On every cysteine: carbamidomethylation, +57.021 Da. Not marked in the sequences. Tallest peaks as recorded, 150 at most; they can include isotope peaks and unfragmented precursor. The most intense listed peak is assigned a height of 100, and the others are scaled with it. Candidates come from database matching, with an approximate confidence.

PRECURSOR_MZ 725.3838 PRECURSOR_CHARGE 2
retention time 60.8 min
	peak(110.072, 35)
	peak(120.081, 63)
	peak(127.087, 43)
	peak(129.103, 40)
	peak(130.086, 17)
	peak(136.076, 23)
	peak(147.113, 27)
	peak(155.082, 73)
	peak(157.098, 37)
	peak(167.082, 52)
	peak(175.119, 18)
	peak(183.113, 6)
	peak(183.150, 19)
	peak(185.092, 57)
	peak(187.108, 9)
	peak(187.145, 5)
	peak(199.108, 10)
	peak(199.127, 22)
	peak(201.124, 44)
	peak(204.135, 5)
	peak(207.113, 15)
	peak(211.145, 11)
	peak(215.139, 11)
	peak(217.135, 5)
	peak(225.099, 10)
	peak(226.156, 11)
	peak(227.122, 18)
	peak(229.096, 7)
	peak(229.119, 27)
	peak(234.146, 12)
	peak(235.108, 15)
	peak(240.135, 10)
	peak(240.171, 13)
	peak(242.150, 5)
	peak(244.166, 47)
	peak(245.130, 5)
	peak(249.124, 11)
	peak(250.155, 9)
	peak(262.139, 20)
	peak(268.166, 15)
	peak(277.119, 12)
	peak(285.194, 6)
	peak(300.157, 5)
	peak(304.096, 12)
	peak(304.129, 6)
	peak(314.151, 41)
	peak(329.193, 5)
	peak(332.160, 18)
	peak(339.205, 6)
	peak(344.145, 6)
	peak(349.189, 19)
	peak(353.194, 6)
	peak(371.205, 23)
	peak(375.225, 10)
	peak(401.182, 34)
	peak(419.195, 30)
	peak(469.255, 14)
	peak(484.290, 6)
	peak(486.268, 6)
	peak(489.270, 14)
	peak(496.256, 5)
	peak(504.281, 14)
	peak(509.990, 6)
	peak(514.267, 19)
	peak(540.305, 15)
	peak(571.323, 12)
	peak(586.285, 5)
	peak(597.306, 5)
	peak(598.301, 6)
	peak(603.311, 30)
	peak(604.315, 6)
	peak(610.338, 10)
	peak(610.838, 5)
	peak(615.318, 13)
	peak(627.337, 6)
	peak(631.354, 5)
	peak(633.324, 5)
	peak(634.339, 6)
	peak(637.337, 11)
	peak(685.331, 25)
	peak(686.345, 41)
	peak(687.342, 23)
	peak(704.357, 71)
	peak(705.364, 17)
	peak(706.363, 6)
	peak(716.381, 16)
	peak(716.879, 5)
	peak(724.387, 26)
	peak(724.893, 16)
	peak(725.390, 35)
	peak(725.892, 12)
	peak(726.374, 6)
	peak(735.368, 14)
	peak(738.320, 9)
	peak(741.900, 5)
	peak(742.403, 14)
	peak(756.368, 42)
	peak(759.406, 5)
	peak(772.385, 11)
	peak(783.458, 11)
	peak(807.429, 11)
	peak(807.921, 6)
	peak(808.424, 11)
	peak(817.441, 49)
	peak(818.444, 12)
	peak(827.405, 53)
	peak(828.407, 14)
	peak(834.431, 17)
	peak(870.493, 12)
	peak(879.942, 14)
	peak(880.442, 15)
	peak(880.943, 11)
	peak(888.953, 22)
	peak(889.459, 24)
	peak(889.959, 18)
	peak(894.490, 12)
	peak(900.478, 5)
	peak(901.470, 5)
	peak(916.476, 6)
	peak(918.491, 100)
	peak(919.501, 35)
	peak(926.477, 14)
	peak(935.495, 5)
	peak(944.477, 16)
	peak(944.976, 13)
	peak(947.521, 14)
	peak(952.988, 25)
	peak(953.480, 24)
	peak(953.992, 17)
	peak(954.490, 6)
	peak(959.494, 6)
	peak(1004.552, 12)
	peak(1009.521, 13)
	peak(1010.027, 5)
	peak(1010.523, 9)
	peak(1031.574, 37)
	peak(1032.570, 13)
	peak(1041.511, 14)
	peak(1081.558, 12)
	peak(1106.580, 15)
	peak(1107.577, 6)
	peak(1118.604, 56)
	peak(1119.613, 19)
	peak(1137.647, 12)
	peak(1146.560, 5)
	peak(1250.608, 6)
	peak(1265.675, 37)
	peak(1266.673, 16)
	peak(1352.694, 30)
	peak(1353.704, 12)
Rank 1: PSFSLTLTNNLDK (confidence 99%)
Modified residues: none
Molecular formula: C64H104N16O22
Calculated mass: 1448.7511 Da
Share of listed intensity explained: 48%
Bond coverage: 12 of 12
Source protein: E3 ubiquitin-protein ligase TRIM69 (TRIM69, Q86WT6)
Protein positions: 430-442
Species: Homo sapiens
Precursor neutral mass: 1448.753 Da
Assignments: y8 918.491 | y6 704.357 | immonium F 120.081 | b2 185.092 | y10 1118.604 | b2-H2O 167.082 | y7 817.441 | SL internal 201.124 | y6-H2O 686.345 | b3-H2O 314.151 | y1-H2O 129.103 | y9 1031.574 | y11 1265.675 | a2 157.098 | y8 isotope 919.501 | b4-H2O 401.182 | b4 419.195 | y12 1352.694 | y5 603.311 | y1 147.113 | LD internal 229.119 | y6-H2O isotope 687.342 | y2 262.139 | b5-H2O 514.267 | y10 isotope 1119.613 | b3 332.160 | y1-NH3 130.086 | y6 isotope 705.364 | b9-NH3 944.477 | y11 isotope 1266.673 | p-H2O^2 716.381 | SF-CO internal 207.113 | SF internal 235.108 | y4 489.270 | y9 isotope 1032.570 | b6-H2O 615.318 | y12 isotope 1353.704 | y7 isotope 818.444 | LT internal 215.139 | y3 375.225 | y5 isotope 604.315 | y6 2nd isotope 706.363 | SL-H2O internal 183.113 | y8-NH3 901.470 | p-H2O^2 isotope 716.879 | LT-CO internal 187.145 | y8-H2O 900.478 | b6 633.324 | y5-NH3 586.285

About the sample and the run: This one is from Homo sapiens. MS2 fragmentation method: HCD.